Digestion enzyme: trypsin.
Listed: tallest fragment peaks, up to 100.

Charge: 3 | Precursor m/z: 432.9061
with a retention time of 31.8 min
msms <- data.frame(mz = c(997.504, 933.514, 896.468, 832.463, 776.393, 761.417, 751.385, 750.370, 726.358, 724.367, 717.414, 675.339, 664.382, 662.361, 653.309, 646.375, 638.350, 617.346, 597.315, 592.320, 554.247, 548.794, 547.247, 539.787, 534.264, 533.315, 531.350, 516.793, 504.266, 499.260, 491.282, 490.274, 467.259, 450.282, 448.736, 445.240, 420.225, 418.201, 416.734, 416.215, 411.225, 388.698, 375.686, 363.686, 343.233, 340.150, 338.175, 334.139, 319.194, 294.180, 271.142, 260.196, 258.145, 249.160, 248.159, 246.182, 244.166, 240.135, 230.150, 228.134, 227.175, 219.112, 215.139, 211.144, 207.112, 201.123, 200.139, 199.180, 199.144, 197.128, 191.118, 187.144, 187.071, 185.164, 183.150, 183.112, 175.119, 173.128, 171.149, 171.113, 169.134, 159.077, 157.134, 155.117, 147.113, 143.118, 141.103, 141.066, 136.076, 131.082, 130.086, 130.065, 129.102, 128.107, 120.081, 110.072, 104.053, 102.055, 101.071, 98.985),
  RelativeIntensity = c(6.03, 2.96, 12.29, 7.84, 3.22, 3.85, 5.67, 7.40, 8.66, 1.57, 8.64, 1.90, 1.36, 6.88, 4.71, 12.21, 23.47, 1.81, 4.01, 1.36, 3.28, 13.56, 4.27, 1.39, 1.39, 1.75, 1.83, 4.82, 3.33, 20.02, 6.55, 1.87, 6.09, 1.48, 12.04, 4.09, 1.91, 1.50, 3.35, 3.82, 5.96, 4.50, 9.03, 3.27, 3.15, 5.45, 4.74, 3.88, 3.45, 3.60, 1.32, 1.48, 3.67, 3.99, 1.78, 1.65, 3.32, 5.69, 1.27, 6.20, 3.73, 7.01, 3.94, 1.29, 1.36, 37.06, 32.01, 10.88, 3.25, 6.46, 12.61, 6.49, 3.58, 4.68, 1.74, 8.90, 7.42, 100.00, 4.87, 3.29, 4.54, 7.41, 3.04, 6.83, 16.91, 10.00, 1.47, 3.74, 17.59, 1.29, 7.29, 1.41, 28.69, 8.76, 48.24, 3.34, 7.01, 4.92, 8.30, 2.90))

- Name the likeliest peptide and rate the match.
  TVVTGIEM[Oxidation]FRK
Conf.: near certain, 99%

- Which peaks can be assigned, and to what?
  - 102.055: imm(E)
- 104.053: imm(M)
- 120.081: imm(F)
- 129.102: y1-H2O+
- 130.086: y1-NH3+
- 131.082: internal TG-CO
- 141.066: internal TG-H2O
- 143.118: internal GI-CO
- 147.113: y1+
- 159.077: internal TG
- 171.113: internal GI
- 171.149: internal VV-CO
- 173.128: a2+
- 183.112: b2-H2O+
- 199.144: internal VV
- 201.123: b2+
- 240.135: internal VTG-H2O
- 258.145: internal VTG
- 363.686: y5++
- 416.734: y7-CH4SO++
- 420.225: y6++
- 448.736: y7++
- 450.282: y3+
- 467.259: y8-CH4SO++
- 499.260: y8++
- 516.793: y9-CH4SO++
- 533.315: y4-CH4SO+
- 539.787: y9-H2O++
- 548.794: y9++
- 597.315: y4+
- 662.361: y5-CH4SO+
- 726.358: y5+
- 832.463: y7-CH4SO+
- 896.468: y7+
- 933.514: y8-CH4SO+
- 997.504: y8+